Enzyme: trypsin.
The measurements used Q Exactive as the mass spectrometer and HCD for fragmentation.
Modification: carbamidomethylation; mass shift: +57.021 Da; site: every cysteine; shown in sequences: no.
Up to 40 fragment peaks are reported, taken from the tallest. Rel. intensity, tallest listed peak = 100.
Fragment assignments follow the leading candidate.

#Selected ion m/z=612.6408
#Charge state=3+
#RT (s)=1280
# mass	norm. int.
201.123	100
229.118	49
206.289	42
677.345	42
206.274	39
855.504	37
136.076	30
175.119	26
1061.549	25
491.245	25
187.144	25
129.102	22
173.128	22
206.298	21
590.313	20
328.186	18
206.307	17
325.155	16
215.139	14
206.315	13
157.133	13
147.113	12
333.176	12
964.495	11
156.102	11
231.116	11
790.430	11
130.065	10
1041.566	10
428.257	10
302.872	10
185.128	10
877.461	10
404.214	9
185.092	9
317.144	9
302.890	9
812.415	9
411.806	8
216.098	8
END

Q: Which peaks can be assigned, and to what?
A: 201.123 = a2, 229.118 = b2, 677.345 = y7, 1061.549 = y11, 491.245 = y5, 129.102 = y1-18, 590.313 = y6, 328.186 = b3, 147.113 = y1, 333.176 = y3, 964.495 = y10, 231.116 = int(VM), 790.430 = y8, 877.461 = y9, 404.214 = y4, 185.092 = int(SP), 317.144 = int(TQS), 216.098 = int(QS)

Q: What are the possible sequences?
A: DIVMTQSPSSLSVSAGEK
Confidence in the match: 0.99

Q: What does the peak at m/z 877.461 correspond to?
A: At m/z 877.461 the ion is y9, which denotes the last 9 residues (SLSVSAGEK), charge 1+.